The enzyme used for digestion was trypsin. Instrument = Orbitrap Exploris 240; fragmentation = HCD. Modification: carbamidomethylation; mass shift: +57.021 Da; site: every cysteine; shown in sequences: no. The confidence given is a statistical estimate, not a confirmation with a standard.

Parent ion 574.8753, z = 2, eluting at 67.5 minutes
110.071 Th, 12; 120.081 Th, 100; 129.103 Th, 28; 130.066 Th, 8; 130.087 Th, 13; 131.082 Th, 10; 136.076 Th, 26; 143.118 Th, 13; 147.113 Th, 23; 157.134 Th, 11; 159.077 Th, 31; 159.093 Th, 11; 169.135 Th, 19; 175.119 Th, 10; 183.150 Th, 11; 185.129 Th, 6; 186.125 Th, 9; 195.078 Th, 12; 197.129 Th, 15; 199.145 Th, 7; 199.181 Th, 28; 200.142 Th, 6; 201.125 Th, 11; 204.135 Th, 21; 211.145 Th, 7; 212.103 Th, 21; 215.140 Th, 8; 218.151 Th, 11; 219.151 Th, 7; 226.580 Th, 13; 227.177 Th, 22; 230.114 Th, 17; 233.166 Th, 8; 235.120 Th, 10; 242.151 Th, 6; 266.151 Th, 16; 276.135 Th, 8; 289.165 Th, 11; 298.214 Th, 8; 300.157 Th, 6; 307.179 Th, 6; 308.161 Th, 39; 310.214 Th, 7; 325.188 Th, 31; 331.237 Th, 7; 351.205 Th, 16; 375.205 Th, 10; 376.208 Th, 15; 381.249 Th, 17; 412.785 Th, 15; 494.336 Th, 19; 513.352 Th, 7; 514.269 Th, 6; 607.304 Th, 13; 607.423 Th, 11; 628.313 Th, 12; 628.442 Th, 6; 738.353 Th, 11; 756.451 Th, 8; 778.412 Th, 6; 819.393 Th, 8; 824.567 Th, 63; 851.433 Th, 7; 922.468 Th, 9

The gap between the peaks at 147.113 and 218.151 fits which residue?
Subtraction gives 71.038, which matches the residue mass of alanine (A) (71.037).

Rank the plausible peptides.
NPLPVLAILAK
Conf.: firm

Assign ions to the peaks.
mz,ion
129.103,y1-H2O
130.087,y1-NH3
147.113,y1
195.078,b2-NH3
200.142,y2-H2O
201.125,y2-NH3
212.103,b2
218.151,y2
307.179,b3-H2O
308.161,b3-NH3
310.214,internal-LPV
325.188,b3
331.237,y3
381.249,internal-PVLA
412.785,y8++
494.336,internal-PVLAI
607.423,internal-PVLAIL
628.442,y6
824.567,y8
Looks chimeric with: LLALMGMPFR (2+), giving y1 175.119, b2 227.177, b3 298.214, y5 607.304, y7 851.433, y8 922.468